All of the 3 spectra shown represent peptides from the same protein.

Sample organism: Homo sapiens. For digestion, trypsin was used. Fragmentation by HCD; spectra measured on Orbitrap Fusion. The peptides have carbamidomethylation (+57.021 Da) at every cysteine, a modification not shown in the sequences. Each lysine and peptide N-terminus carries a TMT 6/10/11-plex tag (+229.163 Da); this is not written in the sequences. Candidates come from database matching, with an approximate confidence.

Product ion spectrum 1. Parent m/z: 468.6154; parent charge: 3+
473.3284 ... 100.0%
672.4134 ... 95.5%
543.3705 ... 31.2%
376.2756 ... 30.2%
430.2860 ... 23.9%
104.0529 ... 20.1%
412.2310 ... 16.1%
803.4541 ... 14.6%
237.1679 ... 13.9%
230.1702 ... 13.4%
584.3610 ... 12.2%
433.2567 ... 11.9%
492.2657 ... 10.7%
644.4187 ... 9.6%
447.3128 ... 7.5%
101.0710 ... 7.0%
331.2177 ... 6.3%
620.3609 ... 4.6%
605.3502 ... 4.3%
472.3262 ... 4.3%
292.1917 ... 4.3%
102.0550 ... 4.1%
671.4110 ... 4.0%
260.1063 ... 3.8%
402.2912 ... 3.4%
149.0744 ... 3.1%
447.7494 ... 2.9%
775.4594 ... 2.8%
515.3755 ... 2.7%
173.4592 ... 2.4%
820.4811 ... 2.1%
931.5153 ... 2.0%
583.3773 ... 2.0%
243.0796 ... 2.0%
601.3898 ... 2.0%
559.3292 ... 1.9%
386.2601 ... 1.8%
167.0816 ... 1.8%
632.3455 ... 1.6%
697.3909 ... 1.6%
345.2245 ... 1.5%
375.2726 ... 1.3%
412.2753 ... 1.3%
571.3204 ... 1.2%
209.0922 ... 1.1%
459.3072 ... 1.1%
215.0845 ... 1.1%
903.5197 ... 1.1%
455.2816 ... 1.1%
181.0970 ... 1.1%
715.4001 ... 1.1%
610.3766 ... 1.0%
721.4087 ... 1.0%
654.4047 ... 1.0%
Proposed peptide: TVLEMQPK - secure
Interpreted peaks: imm Q (101.0710), imm E (102.0550), imm M (104.0529), whole tag (230.1702), y2^2 (237.1679), MQ internal (260.1063), b1 (331.2177), y1 (376.2756), a2 (402.2912), b2-H2O (412.2753), b2 (430.2860), y2 (473.3284), a3 (515.3755), b3 (543.3705), y3-H2O (583.3773), y3-NH3 (584.3610), y3 (601.3898), a4 (644.4187), b4-H2O (654.4047), b4 (672.4134), y4-NH3 (715.4001), a5 (775.4594), b5 (803.4541), a6 (903.5197), b6 (931.5153)

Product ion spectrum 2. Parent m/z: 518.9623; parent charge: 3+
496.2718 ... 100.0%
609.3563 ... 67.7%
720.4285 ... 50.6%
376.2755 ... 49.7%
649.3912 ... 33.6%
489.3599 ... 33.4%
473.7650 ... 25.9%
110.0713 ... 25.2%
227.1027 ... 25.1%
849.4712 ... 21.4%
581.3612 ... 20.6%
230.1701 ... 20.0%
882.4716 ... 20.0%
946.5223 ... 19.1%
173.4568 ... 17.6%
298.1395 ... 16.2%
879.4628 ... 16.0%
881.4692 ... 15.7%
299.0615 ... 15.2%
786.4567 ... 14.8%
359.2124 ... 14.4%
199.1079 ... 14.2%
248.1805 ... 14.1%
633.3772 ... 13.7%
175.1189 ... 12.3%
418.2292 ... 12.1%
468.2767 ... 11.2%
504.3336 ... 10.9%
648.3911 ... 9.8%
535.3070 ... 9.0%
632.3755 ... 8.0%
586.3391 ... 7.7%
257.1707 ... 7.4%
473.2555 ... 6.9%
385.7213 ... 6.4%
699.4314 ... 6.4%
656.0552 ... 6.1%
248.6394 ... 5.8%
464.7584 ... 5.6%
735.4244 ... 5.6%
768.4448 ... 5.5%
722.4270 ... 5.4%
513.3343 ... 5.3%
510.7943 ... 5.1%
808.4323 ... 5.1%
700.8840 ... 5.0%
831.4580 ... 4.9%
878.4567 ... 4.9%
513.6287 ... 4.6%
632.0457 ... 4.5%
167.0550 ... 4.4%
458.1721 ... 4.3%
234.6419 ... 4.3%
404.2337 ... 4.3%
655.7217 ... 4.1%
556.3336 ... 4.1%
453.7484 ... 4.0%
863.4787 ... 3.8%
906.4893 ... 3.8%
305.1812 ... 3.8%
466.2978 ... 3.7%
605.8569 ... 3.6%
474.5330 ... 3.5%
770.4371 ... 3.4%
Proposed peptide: EHIPEACLK - secure
Interpreted peaks: imm H (110.0713), PE-CO internal (199.1079), PE internal (227.1027), whole tag (230.1701), b2^2 (248.6394), PEA internal (298.1395), b3^2 (305.1812), b1 (359.2124), y1 (376.2755), b5^2 (418.2292), b6^2 (453.7484), PEAC internal (458.1721), y6-H2O^2 (464.7584), a2 (468.2767), y6^2 (473.7650), y2 (489.3599), b2 (496.2718), a3 (581.3612), b3 (609.3563), y3 (649.3912), y4 (720.4285), y5-H2O (831.4580), y5 (849.4712), b6 (906.4893), y6 (946.5223)

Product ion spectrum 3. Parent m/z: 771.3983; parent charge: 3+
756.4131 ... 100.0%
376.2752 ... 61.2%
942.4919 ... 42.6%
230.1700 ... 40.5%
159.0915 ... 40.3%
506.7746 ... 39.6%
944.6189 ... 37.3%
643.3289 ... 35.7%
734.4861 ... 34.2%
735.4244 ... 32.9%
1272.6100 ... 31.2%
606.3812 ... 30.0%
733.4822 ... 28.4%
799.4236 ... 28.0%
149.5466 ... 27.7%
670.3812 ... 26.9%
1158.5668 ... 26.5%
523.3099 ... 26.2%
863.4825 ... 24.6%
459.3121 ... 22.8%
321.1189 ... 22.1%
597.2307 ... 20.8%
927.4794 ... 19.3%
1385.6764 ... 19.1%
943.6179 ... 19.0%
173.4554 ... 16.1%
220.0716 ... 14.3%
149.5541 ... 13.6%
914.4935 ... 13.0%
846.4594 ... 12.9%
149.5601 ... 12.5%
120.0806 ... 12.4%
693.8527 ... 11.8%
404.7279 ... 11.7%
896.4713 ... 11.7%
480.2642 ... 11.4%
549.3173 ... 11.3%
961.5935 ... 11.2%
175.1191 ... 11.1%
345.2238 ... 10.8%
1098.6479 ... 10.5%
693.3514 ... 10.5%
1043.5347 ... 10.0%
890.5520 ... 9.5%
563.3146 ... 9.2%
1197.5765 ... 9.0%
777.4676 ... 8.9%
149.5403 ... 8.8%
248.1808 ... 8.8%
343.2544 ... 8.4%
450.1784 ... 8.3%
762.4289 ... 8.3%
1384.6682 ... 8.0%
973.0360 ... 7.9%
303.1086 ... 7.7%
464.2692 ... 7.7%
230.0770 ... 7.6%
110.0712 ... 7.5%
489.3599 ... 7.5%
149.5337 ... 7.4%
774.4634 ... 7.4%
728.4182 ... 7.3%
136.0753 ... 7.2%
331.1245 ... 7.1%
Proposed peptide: YSYLWTDNLQEFM(ox)K - secure
Interpreted peaks: imm F (120.0806), imm Y (136.0753), imm W (159.0915), DN internal (230.0770), whole tag (230.1700), TDN internal (331.1245), y1 (376.2752), y2-CH4SO (459.3121), b2 (480.2642), y2 (523.3099), y3-CH4SO (606.3812), b3 (643.3289), y3 (670.3812), a4 (728.4182), y4-CH4SO (735.4244), b4 (756.4131), y4 (799.4236), y5-CH4SO (863.4825), a5 (914.4935), y5 (927.4794), b5 (942.4919), b6 (1043.5347), b7 (1158.5668), b8 (1272.6100)

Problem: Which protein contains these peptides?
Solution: Dynein axonemal heavy chain 17 (DNAH17, Q9UFH2).